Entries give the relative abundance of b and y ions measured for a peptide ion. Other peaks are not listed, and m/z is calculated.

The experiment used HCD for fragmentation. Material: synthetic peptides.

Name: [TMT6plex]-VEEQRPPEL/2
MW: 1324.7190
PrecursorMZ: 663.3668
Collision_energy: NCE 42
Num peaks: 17
132.102 2 y1
261.145 2 y2
329.239 36 b1
358.197 41 y3
436.245 25 b5++
455.250 100 y4
458.281 41 b2
484.772 2 b6++
533.298 1 b7++
587.324 45 b3
597.819 7 b8++
611.351 6 y5
715.382 23 b4
739.410 21 y6
868.452 10 y7
871.484 4 b5
997.495 11 y8

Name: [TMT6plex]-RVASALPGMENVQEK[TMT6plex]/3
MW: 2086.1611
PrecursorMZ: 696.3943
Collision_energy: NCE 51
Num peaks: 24
193.639 14 b1++
243.174 2 b2++
278.692 6 b3++
322.208 33 b4++
357.727 38 b5++
376.276 100 y1
386.271 55 b1
414.269 36 b6++
462.795 15 b7++
485.340 8 b2
491.306 34 b8++
505.318 55 y2
556.377 11 b3
556.826 2 b9++
633.377 29 y3
643.409 58 b4
714.446 88 b5
732.445 9 y4
827.530 39 b6
846.488 2 y5
924.583 4 b7
981.604 26 b8
1112.645 1 b9
1241.687 2 b10

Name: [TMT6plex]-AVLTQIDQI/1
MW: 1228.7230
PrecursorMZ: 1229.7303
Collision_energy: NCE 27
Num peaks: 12
301.207 13 b1
400.276 38 b2
513.360 50 b3
614.407 49 b4
616.330 3 y5
717.378 3 y6
742.466 79 b5
830.462 4 y7
855.550 90 b6
929.530 5 y8
970.577 100 b7
1098.636 55 b8

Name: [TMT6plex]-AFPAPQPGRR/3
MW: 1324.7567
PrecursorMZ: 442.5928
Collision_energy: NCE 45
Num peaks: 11
175.119 36 y1
243.151 5 y4++
301.207 59 b1
355.706 3 y6++
388.242 1 y3
391.225 2 y7++
448.276 100 b2
485.294 9 y4
545.328 9 b3
616.366 17 b4
710.406 2 y6

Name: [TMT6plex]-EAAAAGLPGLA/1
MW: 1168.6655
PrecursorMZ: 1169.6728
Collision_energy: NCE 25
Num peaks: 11
357.213 6 y4
359.213 2 b1
430.250 3 b2
501.287 6 b3
572.324 11 b4
643.361 16 b5
700.383 25 b6
813.467 100 b7
910.520 1 b8
967.541 4 b9
1080.625 10 b10

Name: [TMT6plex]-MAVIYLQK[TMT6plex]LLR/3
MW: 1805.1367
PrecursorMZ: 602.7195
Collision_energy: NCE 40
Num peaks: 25
175.119 99 y1
288.203 12 y2
361.211 35 b1
401.287 8 y3
432.248 62 b2
500.347 4 y6++
531.316 100 b3
581.879 17 y7++
638.421 16 y8++
644.400 95 b4
687.955 13 y9++
703.436 51 b8++
723.474 38 y10++
758.545 8 y4
759.978 19 b9++
807.464 43 b5
816.520 26 b10++
886.604 18 y5
920.548 18 b6
999.688 19 y6
1048.606 10 b7
1162.751 39 y7
1275.835 31 y8
1374.903 5 y9
1445.941 6 y10